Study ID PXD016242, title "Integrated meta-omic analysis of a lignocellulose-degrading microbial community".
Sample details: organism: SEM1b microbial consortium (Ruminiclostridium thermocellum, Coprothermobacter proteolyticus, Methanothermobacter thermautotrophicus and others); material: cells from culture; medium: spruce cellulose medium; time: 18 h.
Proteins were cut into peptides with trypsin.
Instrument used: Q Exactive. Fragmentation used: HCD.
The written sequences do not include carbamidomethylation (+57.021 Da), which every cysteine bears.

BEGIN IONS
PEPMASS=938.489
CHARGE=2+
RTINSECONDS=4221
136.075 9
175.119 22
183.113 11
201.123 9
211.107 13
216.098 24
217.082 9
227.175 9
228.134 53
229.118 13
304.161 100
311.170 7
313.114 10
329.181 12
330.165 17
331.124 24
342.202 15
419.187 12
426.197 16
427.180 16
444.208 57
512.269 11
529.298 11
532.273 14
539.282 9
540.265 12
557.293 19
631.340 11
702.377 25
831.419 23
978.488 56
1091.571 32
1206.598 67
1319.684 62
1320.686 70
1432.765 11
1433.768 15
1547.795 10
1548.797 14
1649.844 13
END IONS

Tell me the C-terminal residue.
Residue: arginine (R).

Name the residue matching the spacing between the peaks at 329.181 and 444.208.
The difference is 115.027, which corresponds to aspartate (D), residue mass 115.027.

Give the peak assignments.
175.119 y1 | 304.161 y2 | 419.187 y3 | 532.273 y4 | 631.340 y5 | 702.377 y6 | 831.419 y7 | 978.488 y8 | 1091.571 y9 | 1206.598 y10 | 1319.684 y11 | 1432.765 y12 | 1547.795 y13 | 228.134 b2 | 329.181 b3 | 444.208 b4 | 557.293 b5 | 211.107 b2-NH3 | 311.170 b3-H2O | 426.197 b4-H2O | 427.180 b4-NH3 | 539.282 b5-H2O | 540.265 b5-NH3 | 529.298 a5 | 201.123 int DI-CO | 216.098 int NT | 217.082 int TD | 227.175 int II | 229.118 int DI | 313.114 int NTD-H2O | 330.165 int TDI | 331.124 int NTD | 342.202 int DII | 1320.686 y11 13C | 1433.768 y12 13C | 1548.797 y13 13C

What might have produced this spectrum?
{"LNTDIIDIFEAVIDER": "99%"}

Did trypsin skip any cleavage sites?
None were missed.

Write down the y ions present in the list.
y1, y2, y3, y4, y5, y6, y7, y8, y9, y10, y11, y12 and y13.

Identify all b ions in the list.
b2, b3, b4 and b5.

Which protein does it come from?
Phosphoribosylamine--glycine ligase (purD, A3DEU8, Acetivibrio thermocellus), residues 300 to 315.